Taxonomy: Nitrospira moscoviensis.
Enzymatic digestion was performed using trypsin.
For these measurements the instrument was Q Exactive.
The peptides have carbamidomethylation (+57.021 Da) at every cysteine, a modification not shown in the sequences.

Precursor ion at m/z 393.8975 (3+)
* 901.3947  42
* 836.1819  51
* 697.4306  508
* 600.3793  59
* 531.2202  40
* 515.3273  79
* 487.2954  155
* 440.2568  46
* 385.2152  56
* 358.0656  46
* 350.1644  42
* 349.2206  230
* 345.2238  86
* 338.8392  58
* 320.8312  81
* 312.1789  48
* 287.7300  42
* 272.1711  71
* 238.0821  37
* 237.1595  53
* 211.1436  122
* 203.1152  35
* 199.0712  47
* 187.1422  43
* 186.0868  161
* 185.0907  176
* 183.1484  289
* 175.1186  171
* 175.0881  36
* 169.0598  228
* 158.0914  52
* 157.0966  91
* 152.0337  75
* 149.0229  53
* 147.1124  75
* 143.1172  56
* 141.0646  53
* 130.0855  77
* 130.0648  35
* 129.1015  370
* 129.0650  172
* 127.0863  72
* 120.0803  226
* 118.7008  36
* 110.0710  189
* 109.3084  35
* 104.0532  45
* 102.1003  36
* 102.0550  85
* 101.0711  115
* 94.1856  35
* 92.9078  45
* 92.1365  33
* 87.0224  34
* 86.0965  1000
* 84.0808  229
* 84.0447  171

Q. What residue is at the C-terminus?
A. R, arginine.

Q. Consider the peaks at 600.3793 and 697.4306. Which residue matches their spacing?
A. The difference is 97.0513, which corresponds to proline (P), residue mass 97.0528.

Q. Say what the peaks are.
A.
m/z 84.0447: immonium Q-NH3
m/z 84.0808: immonium K-NH3
m/z 86.0965: immonium L/I
m/z 101.0711: immonium Q
m/z 158.0914: a2
m/z 169.0598: b2-NH3
m/z 175.1186: y1
m/z 186.0868: b2
m/z 272.1711: y2
m/z 349.2206: y6++
m/z 487.2954: y4
m/z 600.3793: y5
m/z 697.4306: y6

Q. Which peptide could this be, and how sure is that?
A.
- GQSPIPLSKPR - 99%

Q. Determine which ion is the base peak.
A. m/z: 86.0965 | Ion: immonium L/I | Description: the immonium ion of leucine or isoleucine